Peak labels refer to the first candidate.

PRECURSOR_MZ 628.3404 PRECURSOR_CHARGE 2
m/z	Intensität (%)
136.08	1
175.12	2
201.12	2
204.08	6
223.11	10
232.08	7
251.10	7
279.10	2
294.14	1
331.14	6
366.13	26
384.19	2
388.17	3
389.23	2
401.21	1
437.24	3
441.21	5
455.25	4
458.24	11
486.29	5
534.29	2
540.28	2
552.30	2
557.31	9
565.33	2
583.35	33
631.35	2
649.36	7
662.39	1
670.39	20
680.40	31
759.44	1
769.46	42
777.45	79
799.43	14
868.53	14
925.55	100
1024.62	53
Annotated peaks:
175.12: y1
401.21: y3
458.24: y4
557.31: y5
670.39: y6
769.46: y7
868.53: y8
925.55: y9
1024.62: y10
232.08: b2
331.14: b3
388.17: b4
384.19: y3-NH3
441.21: y4-NH3
540.28: y5-NH3
204.08: a2
Sequences that fit:
1. C(+57.02)AVGVVLVGPER (0.90)
PTMs: carbamidomethylation on C1
Molecular formula: C54H94N16O16S
Monoisotopic mass: 1254.6754 Da
Share of listed intensity explained: 54%
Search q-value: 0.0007
Source protein: Pyrophosphate--fructose 6-phosphate 1-phosphotransferase (BN1205_067980, B9Q857)
Residues: 675-686
Species: Toxoplasma gondii
Residues the ladder does not order: C1-A2, P10-E11

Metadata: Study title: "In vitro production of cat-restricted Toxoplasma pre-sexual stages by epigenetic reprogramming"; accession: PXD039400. The study's record names Homo sapiens and Toxoplasma gondii RH. Conditions of this sample: strain: RH AP2XII-1 mAID / AP2XI-2 mAID; material: infected human foreskin fibroblast cells; genotype: AP2XII-1 and AP2XI-2 conditional double knockdown (auxin-inducible degron); treatment: indole-3-acetic acid (AP2 depletion); time: 48 h; medium: DMEM with 10% fetal bovine serum. Cleaved with trypsin. The measurements were made on Q Exactive HF.